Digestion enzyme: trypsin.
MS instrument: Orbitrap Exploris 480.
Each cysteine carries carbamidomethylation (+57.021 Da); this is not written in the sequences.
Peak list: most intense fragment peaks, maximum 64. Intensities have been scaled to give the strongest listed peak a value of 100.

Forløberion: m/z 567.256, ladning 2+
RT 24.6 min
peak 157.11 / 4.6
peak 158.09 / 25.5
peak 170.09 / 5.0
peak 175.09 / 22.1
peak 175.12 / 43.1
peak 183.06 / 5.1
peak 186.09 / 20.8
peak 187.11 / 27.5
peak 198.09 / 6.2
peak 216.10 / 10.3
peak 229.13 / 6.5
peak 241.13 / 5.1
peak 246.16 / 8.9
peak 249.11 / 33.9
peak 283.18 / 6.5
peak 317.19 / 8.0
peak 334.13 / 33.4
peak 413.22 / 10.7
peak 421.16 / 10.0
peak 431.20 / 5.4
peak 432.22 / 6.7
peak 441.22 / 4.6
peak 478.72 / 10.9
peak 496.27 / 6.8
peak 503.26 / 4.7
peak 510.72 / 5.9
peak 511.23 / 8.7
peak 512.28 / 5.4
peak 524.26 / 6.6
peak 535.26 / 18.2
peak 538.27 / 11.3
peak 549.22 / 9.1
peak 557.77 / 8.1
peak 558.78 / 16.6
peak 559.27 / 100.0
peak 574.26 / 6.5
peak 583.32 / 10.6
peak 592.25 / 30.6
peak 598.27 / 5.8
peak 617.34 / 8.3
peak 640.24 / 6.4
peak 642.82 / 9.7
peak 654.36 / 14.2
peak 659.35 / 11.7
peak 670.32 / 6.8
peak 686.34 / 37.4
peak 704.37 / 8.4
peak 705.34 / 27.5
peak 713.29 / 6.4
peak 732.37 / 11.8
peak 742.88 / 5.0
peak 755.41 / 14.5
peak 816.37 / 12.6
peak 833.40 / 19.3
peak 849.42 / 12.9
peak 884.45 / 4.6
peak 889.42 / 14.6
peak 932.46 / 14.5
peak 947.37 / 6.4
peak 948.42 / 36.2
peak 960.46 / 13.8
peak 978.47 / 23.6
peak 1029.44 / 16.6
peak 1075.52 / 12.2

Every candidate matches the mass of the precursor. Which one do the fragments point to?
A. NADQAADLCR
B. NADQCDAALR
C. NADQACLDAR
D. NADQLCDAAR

Answer: D

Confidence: almost certain
Fragment matches:
- 175.12: y1
- 948.42: y8
- 592.25: y5
- 705.34: y6
- 158.09: a2
- 186.09: b2
- 833.40: y7
- 816.37: y7-NH3
- 246.16: y2
- 317.19: y3
- 432.22: y4
- 229.13: y2-NH3
- 157.11: y1-H2O